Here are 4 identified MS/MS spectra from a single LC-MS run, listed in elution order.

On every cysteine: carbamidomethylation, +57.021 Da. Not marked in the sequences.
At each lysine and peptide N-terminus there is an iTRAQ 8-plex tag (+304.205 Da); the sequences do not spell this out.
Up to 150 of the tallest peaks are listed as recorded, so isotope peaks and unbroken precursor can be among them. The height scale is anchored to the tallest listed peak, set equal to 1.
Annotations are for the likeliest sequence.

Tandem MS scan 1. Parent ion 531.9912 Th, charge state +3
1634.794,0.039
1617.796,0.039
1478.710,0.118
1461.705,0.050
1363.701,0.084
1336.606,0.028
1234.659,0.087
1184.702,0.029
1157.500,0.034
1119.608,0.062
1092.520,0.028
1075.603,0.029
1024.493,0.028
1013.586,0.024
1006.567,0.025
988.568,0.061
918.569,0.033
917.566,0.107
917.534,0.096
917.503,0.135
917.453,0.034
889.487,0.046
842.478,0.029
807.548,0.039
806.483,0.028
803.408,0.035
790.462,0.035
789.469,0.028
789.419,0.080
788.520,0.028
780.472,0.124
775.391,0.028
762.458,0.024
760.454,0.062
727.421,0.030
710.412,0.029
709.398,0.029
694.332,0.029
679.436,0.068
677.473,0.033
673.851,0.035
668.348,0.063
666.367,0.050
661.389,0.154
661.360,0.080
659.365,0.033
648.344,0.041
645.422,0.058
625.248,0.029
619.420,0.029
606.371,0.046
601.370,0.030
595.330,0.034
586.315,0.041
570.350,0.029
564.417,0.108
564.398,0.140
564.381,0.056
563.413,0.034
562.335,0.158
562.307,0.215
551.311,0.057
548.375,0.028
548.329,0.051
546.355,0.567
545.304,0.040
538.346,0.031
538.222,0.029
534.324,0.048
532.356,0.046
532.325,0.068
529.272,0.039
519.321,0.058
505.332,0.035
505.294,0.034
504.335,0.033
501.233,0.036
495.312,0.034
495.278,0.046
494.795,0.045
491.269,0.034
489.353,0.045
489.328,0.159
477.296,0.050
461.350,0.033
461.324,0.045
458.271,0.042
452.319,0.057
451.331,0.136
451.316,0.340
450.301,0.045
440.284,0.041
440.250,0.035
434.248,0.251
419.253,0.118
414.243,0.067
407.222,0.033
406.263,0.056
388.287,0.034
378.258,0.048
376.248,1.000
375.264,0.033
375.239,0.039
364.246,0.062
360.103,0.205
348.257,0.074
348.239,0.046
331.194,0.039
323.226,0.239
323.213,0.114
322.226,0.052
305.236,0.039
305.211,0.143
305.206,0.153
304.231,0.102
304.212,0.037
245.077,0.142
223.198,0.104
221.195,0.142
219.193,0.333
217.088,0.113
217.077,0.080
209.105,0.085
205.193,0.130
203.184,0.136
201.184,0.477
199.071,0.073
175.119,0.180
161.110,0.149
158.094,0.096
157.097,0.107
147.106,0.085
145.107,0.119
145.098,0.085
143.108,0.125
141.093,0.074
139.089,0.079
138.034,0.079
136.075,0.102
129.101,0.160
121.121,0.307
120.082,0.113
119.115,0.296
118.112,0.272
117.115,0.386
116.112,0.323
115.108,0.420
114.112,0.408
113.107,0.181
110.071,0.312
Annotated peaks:
  451.316 y1
  564.398 y2
  677.473 y3
  434.248 b1
  562.307 b2
  661.389 b3
  789.419 b4
  917.503 b5
  788.520 y4-NH3
  545.304 b2-NH3
  1013.586 b6-NH3
  406.263 a1
  534.324 a2
  889.487 a5
  305.211 cleaved tag
  113.107 reporter ion
  114.112 reporter ion
  115.108 reporter ion
  116.112 reporter ion
  117.115 reporter ion
  118.112 reporter ion
  119.115 reporter ion
  121.121 reporter ion
  452.319 y1 M+1
Assignment: EQVQQIIK
Estimated confidence: 90%
Runners-up: nothing close
Matched intensity: 29%

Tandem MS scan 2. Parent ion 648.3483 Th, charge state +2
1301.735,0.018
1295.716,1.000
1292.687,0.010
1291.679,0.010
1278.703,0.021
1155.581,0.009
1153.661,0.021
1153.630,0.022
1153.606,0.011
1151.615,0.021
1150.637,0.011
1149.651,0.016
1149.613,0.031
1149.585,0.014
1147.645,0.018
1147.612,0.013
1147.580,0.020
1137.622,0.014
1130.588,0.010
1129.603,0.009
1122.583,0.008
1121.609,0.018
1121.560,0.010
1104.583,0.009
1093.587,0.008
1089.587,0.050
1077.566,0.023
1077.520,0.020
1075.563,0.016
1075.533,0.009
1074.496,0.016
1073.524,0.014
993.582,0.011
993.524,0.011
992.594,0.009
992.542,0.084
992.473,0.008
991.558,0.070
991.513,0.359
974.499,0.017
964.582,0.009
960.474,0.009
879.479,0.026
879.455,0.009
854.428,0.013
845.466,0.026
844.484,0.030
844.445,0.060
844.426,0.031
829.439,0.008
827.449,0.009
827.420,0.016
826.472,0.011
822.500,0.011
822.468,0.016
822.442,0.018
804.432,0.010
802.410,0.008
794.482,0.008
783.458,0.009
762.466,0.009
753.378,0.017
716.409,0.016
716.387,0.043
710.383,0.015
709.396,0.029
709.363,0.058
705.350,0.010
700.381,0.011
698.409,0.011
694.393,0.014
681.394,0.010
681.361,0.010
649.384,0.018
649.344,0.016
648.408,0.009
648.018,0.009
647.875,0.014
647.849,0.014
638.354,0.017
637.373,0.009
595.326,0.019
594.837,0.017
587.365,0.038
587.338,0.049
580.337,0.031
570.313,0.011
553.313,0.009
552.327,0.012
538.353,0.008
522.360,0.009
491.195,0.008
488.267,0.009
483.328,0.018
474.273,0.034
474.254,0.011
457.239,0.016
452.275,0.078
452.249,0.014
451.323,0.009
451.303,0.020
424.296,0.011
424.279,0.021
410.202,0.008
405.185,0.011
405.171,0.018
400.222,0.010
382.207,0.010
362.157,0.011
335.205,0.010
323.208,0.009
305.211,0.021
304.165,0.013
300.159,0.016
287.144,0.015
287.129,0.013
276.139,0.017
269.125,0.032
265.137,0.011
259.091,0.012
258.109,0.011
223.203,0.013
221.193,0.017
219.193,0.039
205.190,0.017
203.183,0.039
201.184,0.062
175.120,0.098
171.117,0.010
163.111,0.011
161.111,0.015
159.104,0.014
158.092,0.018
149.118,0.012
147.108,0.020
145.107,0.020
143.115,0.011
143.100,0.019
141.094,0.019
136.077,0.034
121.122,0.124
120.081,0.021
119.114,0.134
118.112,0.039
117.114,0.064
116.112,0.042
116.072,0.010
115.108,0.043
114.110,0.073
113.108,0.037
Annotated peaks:
  175.120 y1
  304.165 y2
  474.273 y4
  587.338 y5
  716.387 y6
  844.445 y7
  452.275 b1
  580.337 b2
  709.396 b3
  822.468 b4
  879.479 b5
  992.542 b6
  1121.609 b7
  158.092 y1-NH3
  287.129 y2-NH3
  400.222 y3-NH3
  457.239 y4-NH3
  570.313 y5-NH3
  698.409 y6-H2O
  826.472 y7-H2O
  827.420 y7-NH3
  804.432 b4-H2O
  1104.583 b7-NH3
  424.279 a1
  552.327 a2
  681.394 a3
  964.582 a6
  1295.716 precursor
  300.159 internal-EIG
  305.211 cleaved tag
  113.108 reporter ion
  114.110 reporter ion
  115.108 reporter ion
  116.112 reporter ion
  117.114 reporter ion
  118.112 reporter ion
  119.114 reporter ion
  121.122 reporter ion
Assignment: FQEIGLER
Estimated confidence: 99%
Runners-up: nothing close
Matched intensity: 52%

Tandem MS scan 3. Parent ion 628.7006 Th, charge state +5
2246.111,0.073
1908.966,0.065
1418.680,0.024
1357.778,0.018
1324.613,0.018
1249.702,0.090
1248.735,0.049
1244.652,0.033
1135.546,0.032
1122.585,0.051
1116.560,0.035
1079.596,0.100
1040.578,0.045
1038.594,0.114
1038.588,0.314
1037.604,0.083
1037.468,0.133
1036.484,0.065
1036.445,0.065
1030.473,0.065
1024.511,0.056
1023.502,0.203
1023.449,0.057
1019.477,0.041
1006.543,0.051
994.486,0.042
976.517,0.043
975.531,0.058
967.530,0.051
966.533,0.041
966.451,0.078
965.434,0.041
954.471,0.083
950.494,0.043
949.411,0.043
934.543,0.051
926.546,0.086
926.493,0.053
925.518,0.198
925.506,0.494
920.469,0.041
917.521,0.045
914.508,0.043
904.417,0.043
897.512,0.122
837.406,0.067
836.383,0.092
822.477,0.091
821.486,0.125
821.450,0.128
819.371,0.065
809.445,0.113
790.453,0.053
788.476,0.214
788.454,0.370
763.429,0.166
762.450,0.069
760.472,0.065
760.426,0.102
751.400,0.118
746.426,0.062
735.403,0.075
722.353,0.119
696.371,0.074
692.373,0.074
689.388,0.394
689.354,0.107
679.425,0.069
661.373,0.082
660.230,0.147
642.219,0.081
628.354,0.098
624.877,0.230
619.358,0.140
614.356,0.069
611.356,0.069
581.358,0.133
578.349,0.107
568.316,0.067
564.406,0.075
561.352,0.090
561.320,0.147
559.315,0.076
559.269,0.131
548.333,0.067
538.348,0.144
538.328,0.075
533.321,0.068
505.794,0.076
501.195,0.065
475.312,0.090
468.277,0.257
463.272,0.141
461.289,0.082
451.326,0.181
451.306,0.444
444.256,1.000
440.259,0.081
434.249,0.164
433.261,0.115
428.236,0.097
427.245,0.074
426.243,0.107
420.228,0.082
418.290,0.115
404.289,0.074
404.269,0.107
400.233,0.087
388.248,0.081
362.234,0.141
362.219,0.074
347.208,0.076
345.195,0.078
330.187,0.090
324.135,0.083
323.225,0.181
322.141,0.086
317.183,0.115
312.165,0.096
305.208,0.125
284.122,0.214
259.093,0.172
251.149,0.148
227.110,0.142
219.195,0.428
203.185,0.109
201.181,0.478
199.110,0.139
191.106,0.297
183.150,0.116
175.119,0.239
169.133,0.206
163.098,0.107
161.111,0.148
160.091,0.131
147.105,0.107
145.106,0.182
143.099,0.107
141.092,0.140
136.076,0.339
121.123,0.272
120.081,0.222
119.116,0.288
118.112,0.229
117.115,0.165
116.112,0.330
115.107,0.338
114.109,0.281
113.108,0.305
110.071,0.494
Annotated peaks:
  175.119 y1
  347.208 y3
  444.256 y4
  559.269 y5
  722.353 y6
  836.383 y7
  965.434 y8
  1036.484 y9
  1135.546 y10
  362.234 b1
  433.261 b2
  561.320 b3
  689.388 b4
  788.454 b5
  925.518 b6
  463.272 b6++
  1038.594 b7
  568.316 b8++
  1248.735 b9
  624.877 b9++
  954.471 b15++
  330.187 y3-NH3
  426.243 y4-H2O
  819.371 y7-NH3
  1019.477 y9-NH3
  559.315 b8-H2O++
  837.406 b13-H2O++
  994.486 b16-NH3++
  533.321 a3
  760.472 a5
  897.512 a6
  284.122 internal-PEG
  461.289 internal-HIPI
  660.230 internal-PEGCTD
  110.071 imm. H
  136.076 imm. Y
  305.208 cleaved tag
  113.108 reporter ion
  114.109 reporter ion
  115.107 reporter ion
  116.112 reporter ion
  117.115 reporter ion
  118.112 reporter ion
  119.116 reporter ion
  121.123 reporter ion
Assignment: GAQQVHIPIPEGCTDPVAENYDPTAR
Estimated confidence: 99%
Runners-up: nothing close
Matched intensity: 41%

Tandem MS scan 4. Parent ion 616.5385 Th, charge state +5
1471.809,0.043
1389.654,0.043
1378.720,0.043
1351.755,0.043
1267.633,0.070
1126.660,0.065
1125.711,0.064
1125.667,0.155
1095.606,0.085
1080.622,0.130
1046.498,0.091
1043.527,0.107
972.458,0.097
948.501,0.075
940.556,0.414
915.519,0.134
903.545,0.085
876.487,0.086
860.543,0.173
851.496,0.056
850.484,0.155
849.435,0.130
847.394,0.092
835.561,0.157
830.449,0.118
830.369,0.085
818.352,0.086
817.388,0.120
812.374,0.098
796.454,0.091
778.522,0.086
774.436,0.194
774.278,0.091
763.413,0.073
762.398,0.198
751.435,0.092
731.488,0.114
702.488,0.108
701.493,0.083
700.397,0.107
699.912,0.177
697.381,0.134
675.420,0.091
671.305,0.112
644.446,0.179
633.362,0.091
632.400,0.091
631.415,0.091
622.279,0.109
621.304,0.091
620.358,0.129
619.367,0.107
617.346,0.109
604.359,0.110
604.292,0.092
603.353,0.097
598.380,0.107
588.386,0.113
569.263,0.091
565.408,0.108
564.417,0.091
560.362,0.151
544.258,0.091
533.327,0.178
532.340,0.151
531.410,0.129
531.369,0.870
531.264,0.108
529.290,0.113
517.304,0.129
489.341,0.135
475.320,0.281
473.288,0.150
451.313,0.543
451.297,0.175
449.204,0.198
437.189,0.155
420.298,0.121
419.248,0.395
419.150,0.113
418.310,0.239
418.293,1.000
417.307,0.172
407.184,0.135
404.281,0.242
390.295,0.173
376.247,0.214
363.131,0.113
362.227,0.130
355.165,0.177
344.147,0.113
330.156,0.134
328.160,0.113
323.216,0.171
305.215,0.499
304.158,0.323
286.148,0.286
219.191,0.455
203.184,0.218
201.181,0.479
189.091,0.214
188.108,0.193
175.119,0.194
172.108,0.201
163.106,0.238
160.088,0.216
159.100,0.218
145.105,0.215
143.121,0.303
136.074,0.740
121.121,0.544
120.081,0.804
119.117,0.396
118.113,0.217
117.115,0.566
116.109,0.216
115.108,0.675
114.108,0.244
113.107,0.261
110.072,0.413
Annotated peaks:
  451.313 y1
  564.417 y2
  778.522 y4
  835.561 y5
  376.247 y8+++
  699.912 y11++
  850.484 y14++
  418.293 b1
  531.369 b2
  644.446 b3
  731.488 b4
  860.543 b5
  1080.622 b7
  598.380 y9-H2O++
  390.295 a1
  449.204 internal-YGLD
  110.072 imm. H
  136.074 imm. Y
  305.215 cleaved tag
  113.107 reporter ion
  114.108 reporter ion
  115.108 reporter ion
  116.109 reporter ion
  117.115 reporter ion
  118.113 reporter ion
  119.117 reporter ion
  121.121 reporter ion
Assignment: LLISEYGLDASTINASGPHGTLLK
Estimated confidence: 99%
Runners-up: nothing close
Matched intensity: 39%

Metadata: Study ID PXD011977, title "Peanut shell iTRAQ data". Species: Arachis hypogaea. Recorded for this sample: run type: fraction series; material: shell; extract: high-pH reversed-phase peptide fraction; itraq channels: mixed treatment conditions. Protein cleavage by trypsin. Data acquired on TripleTOF 5600.